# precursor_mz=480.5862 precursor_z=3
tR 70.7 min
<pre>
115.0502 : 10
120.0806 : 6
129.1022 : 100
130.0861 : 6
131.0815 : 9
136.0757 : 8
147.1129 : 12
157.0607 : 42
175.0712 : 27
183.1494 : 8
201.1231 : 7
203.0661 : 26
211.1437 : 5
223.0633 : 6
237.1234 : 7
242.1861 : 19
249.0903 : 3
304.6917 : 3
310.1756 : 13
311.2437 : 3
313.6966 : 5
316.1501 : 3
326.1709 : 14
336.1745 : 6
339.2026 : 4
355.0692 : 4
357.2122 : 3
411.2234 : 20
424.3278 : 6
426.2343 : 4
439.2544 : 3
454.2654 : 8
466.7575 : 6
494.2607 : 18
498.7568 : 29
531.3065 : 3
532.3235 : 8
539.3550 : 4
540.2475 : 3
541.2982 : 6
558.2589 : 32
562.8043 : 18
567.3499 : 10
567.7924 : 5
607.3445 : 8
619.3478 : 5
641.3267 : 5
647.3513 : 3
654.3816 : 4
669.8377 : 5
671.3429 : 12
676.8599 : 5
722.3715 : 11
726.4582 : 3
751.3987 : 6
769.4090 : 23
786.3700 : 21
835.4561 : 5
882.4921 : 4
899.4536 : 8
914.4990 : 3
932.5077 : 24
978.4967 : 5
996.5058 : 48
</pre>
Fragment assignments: 147.1129: y1 +K, 310.1756: y2 +Y, 411.2234: y3 +T, 558.2589: y4 +M(+15.99), 671.3429: y5 +I, 336.1745: y5++, 786.3700: y6 +D, 899.4536: y7 +L, 996.5058: y8 +P, 498.7568: y8++, 562.8043: y9++ +K, 619.3478: y10++ +L, 676.8599: y11++ +D, 203.0661: b2 +SD, 316.1501: b3 +L, 541.2982: b5 +KP, 654.3816: b6 +L, 769.4090: b7 +D, 882.4921: b8 +I, 129.1022: y1-H2O, 130.0861: y1-NH3, 494.2607: y4-CH4SO, 540.2475: y4-H2O, 607.3445: y5-CH4SO, 722.3715: y6-CH4SO, 835.4561: y7-CH4SO, 932.5077: y8-CH4SO, 978.4967: y8-H2O, 466.7575: y8-CH4SO++, 426.2343: b4-H2O, 751.3987: b7-H2O, 175.0712: a2, 183.1494: internal-PL-CO, 211.1437: internal-PL, 242.1861: internal-LK, 249.0903: internal-M(+15.99)T, 326.1709: internal-PLD, 357.2122: internal-DLK, 439.2544: internal-PLDI, 454.2654: internal-DLKP, 136.0757: Y immonium
Likeliest peptide: SDLKPLDIM(+15.99)TYK
Certainty: 0.99
Molecular formula: C64H106N14O21S | Mass error: -0.7 ppm | Matched intensity: 78% | Cleavages seen: 11 of 11 | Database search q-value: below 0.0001

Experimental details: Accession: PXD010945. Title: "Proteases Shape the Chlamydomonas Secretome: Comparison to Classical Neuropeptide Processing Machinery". Sample species: Chlamydomonas reinhardtii. Cleavage enzyme: trypsin. The mass spectrometer used for acquisition was Orbitrap Fusion.